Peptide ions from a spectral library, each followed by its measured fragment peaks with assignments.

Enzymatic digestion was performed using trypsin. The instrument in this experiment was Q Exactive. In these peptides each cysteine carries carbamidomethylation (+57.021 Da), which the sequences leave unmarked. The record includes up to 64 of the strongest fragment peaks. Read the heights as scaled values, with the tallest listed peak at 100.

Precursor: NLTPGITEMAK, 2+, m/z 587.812
84.045 5 <E-H2O immonium>, 84.082 26 <K-NH3 immonium>, 86.097 100 <L/I immonium>, 88.040 5, 89.869 3,
89.871 3, 99.536 3, 100.755 3, 102.056 15 <E immonium>, 110.072 14,
113.744 5, 118.645 3, 120.081 4, 124.860 3, 129.102 28 <y1-H2O>,
129.415 5, 130.087 17 <y1-NH3>, 133.043 5, 136.076 37, 143.118 22 <int. GI-CO>,
147.113 21 <y1>, 148.563 4, 155.082 6 <int. PG>, 155.118 4, 157.134 20,
169.134 46, 170.694 3, 171.113 7 <int. GI>, 173.092 4, 173.129 5,
175.071 4, 181.163 3, 183.113 11, 184.483 3, 185.129 4,
197.129 19 <int. LT-H2O>, 200.140 42 <a2>, 201.123 5 <y2-NH3>, 207.113 20, 211.108 12 <b2-NH3>,
215.139 4 <int. LT>, 228.135 39 <b2>, 235.107 4, 260.197 4, 267.145 3,
268.165 5 <int. PGI>, 296.106 4, 310.791 3, 313.158 3, 314.325 3,
323.824 3, 329.182 10 <b3>, 349.192 3 <y3>, 411.198 4, 513.368 4,
579.282 5 <y5>, 743.384 27, 749.388 10 <y7>, 776.349 3, 830.328 13,
846.440 39 <y8>, 947.483 4 <y9>, 951.055 3, 1017.008 3
Confidence in the match: 0.99

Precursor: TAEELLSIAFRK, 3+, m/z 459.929
100.076 2, 100.752 2, 101.071 20, 102.055 11 <E immonium>, 120.079 2,
120.081 26 <F immonium>, 127.087 5, 129.066 2, 129.102 10 <y1-H2O>, 130.065 5,
130.086 3 <y1-NH3>, 132.081 2, 136.075 3, 145.097 100 <a2>, 147.113 6 <y1>,
155.081 4 <b2-H2O>, 162.091 5, 173.092 41 <b2>, 173.129 14 <int. LS-CO>, 175.119 7,
187.144 22, 197.129 2, 199.181 9 <int. LL-CO>, 201.087 14 <int. AE>, 201.123 5 <int. LS>,
207.113 39, 215.139 11 <int. EL-CO>, 227.175 4 <int. LL>, 231.097 9 <int. EE-CO>, 235.107 4,
239.095 2, 241.082 6 <int. EE-H2O>, 243.134 6 <int. EL>, 245.077 2, 251.067 6,
259.092 28 <int. EE>, 270.124 5, 294.181 8, 302.134 2 <b3>, 314.170 4,
322.187 5, 330.129 8 <int. AEE>, 354.166 10 <int. EEL-H2O>, 372.176 7 <int. EEL>, 392.145 3,
393.225 9, 431.177 2 <b4>, 441.203 16, 441.249 2, 450.282 9 <y3>,
506.308 2, 521.320 32 <y4>, 526.250 2 <b5-H2O>, 544.260 2 <b5>, 556.277 3,
593.340 11, 634.403 13 <y5>, 685.319 9, 706.418 4, 720.403 2,
721.436 42 <y6>, 834.520 17 <y7>, 947.603 7 <y8>, 1076.648 2 <y9>
Confidence in the match: 0.99

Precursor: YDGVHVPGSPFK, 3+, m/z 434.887
91.055 6, 98.985 40, 102.055 2, 110.072 36 <H immonium>, 119.049 10,
120.081 13 <F immonium>, 127.050 1, 129.102 14 <y1-H2O>, 130.086 8 <y1-NH3>, 136.076 100 <Y immonium>,
147.044 9, 147.113 10 <y1>, 172.072 2, 175.119 6, 185.165 3,
203.926 3, 203.933 8, 203.948 1, 203.952 2, 203.957 2,
206.154 2, 207.113 2, 208.953 5, 209.140 7 <int. VH-CO>, 210.950 13,
212.947 3, 217.134 5 <int. PF-CO>, 228.113 1, 233.092 5, 237.135 8 <int. VH>,
242.113 3 <int. PGS>, 245.128 4 <int. PF>, 251.103 5 <a2>, 263.139 1, 276.145 2,
279.097 4 <b2>, 294.156 10 <int. GVH>, 294.181 4 <y2>, 304.342 2, 316.673 1 <y6++>,
320.919 1, 336.118 2 <b3>, 339.166 1 <int. PGSP>, 381.187 3, 391.172 1,
391.234 12 <y3>, 393.224 1 <int. GVHV>, 403.230 2, 409.183 10 <int. DGVH>, 460.254 2 <y4-H2O>,
478.266 2 <y4>, 480.256 3, 486.234 3 <int. PGSPF>, 508.252 6, 535.287 3 <y5>,
544.251 5 <a5>, 550.298 1, 572.247 6 <b5>, 614.329 4 <y6-H2O>, 632.340 32 <y6>,
697.366 1, 731.406 4 <y7>, 868.466 1 <y8>
Confidence in the match: 0.99

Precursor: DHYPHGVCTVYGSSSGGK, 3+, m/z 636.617
133.043 12 <C(cam) immonium>, 135.059 10, 136.076 42 <Y immonium>, 147.113 53 <y1>, 172.289 14,
179.691 12, 186.124 10 <y2-H2O>, 189.328 11, 190.798 11, 194.515 9,
203.302 11, 224.739 10, 233.165 12, 253.093 100 <b2>, 257.125 10,
257.383 10, 261.156 10 <y3>, 262.140 22, 263.947 9, 307.143 11,
348.188 16 <y4>, 350.147 11, 358.020 12, 359.470 10, 392.496 10,
408.190 11, 416.156 22 <b3>, 422.919 9, 452.193 12, 502.947 12,
522.028 10, 522.060 9, 541.785 10, 562.562 10, 579.272 75 <y7>,
583.800 9, 662.625 10, 704.854 11, 735.051 11, 735.376 14,
742.336 90 <y8>, 785.045 12, 798.422 15, 841.403 22 <y9>, 848.399 11,
868.335 11, 870.004 11, 870.053 11, 872.021 11, 885.414 14,
1102.485 16 <y11>
Confidence in the match: 0.99